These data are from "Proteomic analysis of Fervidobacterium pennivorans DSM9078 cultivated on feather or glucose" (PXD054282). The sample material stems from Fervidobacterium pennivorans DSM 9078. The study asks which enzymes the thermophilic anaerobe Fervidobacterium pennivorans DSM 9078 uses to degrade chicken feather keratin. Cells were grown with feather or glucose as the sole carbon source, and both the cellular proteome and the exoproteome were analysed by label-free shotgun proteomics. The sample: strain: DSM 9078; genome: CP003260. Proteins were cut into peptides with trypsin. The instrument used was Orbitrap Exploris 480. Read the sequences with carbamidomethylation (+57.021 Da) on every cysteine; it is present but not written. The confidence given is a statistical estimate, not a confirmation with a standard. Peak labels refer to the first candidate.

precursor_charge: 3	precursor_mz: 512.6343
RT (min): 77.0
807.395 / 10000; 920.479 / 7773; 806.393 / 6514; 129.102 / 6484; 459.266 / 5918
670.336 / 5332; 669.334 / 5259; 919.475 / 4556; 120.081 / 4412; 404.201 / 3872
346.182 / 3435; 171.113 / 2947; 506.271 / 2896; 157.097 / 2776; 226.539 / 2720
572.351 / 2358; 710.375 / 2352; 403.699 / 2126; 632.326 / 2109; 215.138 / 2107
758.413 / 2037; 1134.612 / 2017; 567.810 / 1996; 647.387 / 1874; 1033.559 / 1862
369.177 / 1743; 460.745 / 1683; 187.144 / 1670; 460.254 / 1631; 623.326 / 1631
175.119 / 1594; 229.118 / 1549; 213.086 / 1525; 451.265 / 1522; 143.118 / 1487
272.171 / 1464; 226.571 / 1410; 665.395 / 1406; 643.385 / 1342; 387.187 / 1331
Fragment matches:
mz,ion
175.119,y1
346.182,y3
459.266,y4
572.351,y5
643.385,y6
758.413,y7
451.265,b4
665.395,b6
647.387,b6-18
Candidates:
#1 VTHLLTIDALINGR | 99%
Theoretical neutral mass: 1534.8831 Da | Bond coverage: 8 of 13 | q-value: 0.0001 | Species: Fervidobacterium pennivorans | Neutral mass: 1534.881 Da
Probably mixed in: LGVETIIHYSFPR/3 at m/z 511.28, with b2 171.113, y2 272.171, y4 506.271, y5 669.334, y6 806.393, y7 919.475